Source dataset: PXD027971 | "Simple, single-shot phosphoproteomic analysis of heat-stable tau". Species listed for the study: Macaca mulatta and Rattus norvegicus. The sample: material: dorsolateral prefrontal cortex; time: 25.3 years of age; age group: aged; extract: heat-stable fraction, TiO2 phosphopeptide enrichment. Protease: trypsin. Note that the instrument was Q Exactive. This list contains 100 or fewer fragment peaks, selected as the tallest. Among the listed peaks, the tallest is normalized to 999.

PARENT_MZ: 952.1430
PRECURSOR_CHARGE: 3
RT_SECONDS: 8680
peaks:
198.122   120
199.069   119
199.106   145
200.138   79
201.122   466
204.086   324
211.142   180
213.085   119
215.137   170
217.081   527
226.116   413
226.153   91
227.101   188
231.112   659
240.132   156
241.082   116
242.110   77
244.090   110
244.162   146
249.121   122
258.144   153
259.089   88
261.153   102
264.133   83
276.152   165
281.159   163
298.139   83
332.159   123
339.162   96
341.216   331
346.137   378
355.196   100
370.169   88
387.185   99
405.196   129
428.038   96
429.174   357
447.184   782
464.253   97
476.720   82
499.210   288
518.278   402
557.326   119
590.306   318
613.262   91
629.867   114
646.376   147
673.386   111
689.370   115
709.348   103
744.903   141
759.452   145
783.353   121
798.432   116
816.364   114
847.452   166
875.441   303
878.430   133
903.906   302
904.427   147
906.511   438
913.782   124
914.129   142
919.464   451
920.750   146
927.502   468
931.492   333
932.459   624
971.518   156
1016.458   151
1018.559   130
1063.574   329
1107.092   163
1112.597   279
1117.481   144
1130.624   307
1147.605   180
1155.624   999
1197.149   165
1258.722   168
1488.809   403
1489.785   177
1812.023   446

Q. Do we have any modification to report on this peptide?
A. Yes. Modification list: phosphorylation on T4.

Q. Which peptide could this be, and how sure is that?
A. DTFT(ph)PSGQEPILTEKELELKLEEK, secure

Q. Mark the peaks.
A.
199.069 → b2-H2O
199.106 → internal EP-CO
211.142 → internal PI
215.137 → internal LT
217.081 → b2
227.101 → internal EP
231.112 → internal TF-H2O
241.082 → internal EE-H2O
242.110 → internal PSG
249.121 → internal TF
258.144 → y2-H2O
259.089 → internal EE
276.152 → y2
346.137 → b3-H2O
370.169 → internal PSGQ
387.185 → y3-H2O
405.196 → y3
447.184 → b4-H3PO4
499.210 → internal PSGQE
518.278 → y4
629.867 → y10²⁺
646.376 → y5
744.903 → y12²⁺
759.452 → y6
878.430 → b16-H3PO4²⁺
906.511 → y15²⁺
919.464 → precursor-H3PO4³⁺
1063.574 → y18²⁺
1107.092 → y19²⁺
1112.597 → y9-H2O
1130.624 → y9
1155.624 → y20²⁺
1197.149 → y21-H3PO4²⁺
1258.722 → y10
1488.809 → y12
1812.023 → y15

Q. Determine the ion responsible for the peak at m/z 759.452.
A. m/z 759.452 is identified as y6, representing the last 6 residues (LKLEEK), charge 1+.